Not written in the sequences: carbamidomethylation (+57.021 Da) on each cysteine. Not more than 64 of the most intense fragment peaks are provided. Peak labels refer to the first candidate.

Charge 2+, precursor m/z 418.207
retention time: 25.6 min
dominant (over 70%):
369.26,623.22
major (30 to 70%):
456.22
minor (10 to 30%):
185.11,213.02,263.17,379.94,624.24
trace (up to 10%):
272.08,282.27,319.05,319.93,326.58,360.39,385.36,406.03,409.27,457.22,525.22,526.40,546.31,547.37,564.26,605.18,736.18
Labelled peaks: y2 +PR = 272.08, y4 +PS = 456.22, y5 +S(+79.97) = 623.22, b2 +VI = 213.02, b3 +S(+79.97) = 379.94, y5-H3PO4 = 525.22, y5-H2O = 605.18, y5-H3PO4²⁺ = 263.17, y6-H3PO4²⁺ = 319.93, b3-H3PO4 = 282.27, a2 = 185.11, precursor-H3PO4²⁺ = 369.26, precursor-H2O²⁺ = 409.27, y4+i = 457.22, y5+i = 624.24
Best match: VIS(+79.97)PSPR
P(correct): 95%
Modifications: phosphorylation on S3; Molecular formula: C33H59N10O13P; Calculated monoisotopic mass: 834.4001 Da; Backbone bonds with an ion: 3 of 6; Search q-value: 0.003; Residues whose order the peaks leave open: V1-I2, P4-S5, P6-R7

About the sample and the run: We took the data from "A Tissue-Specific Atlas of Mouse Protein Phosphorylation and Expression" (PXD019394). The material is from Mus musculus. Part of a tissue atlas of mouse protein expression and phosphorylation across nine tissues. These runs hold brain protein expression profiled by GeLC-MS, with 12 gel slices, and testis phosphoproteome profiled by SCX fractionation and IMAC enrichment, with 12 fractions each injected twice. Enzyme: trypsin. The instrument in this experiment was LTQ Orbitrap; ions were fragmented by CID. MS2 resolution: low (0.5 m/z tolerance).